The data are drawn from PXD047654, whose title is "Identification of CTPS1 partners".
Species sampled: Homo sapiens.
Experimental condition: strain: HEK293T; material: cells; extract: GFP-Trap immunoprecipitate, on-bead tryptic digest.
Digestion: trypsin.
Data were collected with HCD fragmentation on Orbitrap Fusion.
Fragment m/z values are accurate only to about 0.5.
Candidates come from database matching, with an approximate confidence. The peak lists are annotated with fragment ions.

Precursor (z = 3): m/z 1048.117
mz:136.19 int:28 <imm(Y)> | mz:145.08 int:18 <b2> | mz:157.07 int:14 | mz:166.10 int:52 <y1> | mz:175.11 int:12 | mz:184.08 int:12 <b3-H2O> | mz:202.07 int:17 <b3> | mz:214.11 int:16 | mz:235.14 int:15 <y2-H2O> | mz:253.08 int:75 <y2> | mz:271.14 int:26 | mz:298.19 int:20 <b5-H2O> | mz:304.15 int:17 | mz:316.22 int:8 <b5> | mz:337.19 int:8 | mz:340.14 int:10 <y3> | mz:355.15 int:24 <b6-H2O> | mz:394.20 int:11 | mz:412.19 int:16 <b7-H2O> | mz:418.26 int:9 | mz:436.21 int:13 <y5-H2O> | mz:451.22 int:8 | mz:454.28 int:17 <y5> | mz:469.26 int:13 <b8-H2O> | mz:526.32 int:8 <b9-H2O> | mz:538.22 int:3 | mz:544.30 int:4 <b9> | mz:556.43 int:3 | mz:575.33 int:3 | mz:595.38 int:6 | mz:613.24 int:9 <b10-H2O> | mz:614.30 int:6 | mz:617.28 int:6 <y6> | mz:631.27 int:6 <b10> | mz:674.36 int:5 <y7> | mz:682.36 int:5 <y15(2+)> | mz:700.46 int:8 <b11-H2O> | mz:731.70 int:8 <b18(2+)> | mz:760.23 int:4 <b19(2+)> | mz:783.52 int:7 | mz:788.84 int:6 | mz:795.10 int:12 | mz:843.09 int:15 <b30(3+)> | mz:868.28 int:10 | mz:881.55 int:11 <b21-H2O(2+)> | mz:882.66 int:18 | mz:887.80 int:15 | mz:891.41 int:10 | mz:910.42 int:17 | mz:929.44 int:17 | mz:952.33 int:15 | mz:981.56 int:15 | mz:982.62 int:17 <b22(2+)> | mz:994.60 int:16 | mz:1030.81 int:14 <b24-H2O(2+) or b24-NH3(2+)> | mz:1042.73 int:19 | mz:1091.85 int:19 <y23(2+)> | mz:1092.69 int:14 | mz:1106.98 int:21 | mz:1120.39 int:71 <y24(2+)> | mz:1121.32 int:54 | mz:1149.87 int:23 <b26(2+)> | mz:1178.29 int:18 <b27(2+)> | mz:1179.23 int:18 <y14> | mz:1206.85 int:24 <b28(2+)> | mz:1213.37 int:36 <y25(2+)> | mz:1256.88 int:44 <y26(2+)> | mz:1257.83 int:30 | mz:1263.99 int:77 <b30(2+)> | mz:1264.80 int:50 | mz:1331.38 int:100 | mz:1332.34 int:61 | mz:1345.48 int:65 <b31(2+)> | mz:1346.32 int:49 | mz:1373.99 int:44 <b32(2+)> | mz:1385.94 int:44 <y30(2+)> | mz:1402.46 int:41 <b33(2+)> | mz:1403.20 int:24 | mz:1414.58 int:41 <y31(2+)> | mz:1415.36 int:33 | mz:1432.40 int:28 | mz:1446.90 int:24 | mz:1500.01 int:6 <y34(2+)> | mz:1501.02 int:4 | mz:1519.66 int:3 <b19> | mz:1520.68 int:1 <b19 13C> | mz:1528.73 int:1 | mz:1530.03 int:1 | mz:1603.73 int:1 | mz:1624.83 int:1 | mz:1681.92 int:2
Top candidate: SGGGGGGGGSSWGGRSNSGPYR[Dimethyl]GGYGGGGGYGGSSF
Estimated confidence: likely
Not ruled out: SGGGGGGGGSSWGGR[Dimethyl]SNSGPYRGGYGGGGGYGGSSF (unlikely)
Neutral mass: 3141.329 Da